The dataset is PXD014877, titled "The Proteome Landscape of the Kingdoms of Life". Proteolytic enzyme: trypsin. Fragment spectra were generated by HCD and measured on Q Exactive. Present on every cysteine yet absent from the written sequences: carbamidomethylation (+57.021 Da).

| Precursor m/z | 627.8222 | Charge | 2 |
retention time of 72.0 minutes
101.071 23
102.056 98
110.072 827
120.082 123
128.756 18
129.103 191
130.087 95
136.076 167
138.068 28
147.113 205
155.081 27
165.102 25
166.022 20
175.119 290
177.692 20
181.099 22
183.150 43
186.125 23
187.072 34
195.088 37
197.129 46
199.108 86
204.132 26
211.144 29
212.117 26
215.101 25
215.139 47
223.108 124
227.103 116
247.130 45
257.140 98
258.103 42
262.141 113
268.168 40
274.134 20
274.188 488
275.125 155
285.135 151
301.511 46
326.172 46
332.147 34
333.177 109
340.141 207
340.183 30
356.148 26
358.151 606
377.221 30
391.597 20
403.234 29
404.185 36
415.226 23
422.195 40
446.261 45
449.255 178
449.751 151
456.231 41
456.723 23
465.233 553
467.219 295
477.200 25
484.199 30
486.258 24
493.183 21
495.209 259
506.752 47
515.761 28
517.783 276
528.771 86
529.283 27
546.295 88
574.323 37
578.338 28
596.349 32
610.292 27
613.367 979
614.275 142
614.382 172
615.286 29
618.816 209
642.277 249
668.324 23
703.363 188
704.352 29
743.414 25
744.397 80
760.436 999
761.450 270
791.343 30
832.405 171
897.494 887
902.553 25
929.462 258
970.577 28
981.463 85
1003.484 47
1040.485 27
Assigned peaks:
  175.119 y1
  274.188 y2
  403.234 y3
  613.367 y5
  760.436 y6
  897.494 y7
  449.255 y7(2+)
  517.783 y8(2+)
  546.295 y9(2+)
  358.151 b3
  495.209 b4
  642.277 b5
  981.463 b8
  596.349 y5-NH3
  743.414 y6-NH3
  340.141 b3-H2O
  477.200 b4-H2O
  467.219 a4
  618.816 parent-H2O(2+)
  183.150 PI-CO internal
  195.088 GH internal
  211.144 PI internal
  247.130 HH-CO internal
  257.140 HF-CO internal
  275.125 HH internal
  285.135 HF internal
  332.147 GHH internal
  422.195 HHF internal
  102.056 immonium E
  110.072 immonium H
  120.082 immonium F
  136.076 immonium Y
Proposed peptide: YGHHFPIEVR (confidence 99%)
PTMs: none
Bonds covered: 8 of 9
Termini: one end was not made by the enzyme
Residues whose order the peaks leave open: P6-I7